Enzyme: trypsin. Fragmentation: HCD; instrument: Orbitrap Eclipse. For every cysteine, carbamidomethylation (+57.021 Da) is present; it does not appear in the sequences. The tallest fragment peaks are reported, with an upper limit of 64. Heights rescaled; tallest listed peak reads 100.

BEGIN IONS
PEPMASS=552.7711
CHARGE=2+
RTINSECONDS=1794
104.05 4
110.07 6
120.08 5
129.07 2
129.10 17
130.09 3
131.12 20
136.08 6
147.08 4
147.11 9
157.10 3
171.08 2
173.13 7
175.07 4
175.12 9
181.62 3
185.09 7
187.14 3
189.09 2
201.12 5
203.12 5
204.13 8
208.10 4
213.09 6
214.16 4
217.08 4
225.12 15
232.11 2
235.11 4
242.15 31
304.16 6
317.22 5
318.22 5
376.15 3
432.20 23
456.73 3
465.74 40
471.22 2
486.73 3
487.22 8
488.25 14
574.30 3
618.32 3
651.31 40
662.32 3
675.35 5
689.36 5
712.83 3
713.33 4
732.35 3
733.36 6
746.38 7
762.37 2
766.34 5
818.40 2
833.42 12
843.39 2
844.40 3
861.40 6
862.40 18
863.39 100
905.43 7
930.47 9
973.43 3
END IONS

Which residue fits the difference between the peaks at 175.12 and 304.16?
Delta = 129.04; match: glutamate (E) (residue mass 129.04).

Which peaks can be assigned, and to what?
- 175.12: y1
- 304.16: y2
- 488.25: y4
- 651.31: y5
- 766.34: y6
- 863.39: y7
- 432.20: y7^2+
- 242.15: b2
- 471.22: y4-17
- 973.43: y8-18
- 487.22: y8-18^2+
- 225.12: b2-17
- 214.16: a2
- 157.10: int(PS-28)
- 185.09: int(PS)
- 189.09: int(SE-28)
- 213.09: int(PD)
- 217.08: int(SE)
- 376.15: int(PDY)
- 136.08: Imm-Y

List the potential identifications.
IQPDYPSER [secure]

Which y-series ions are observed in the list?
y1, y2, y4, y5, y6 and y7.

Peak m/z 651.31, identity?
m/z 651.31 represents y5, namely the last 5 residues (YPSER), charge 1+.

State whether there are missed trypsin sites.
None.

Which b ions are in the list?
b2.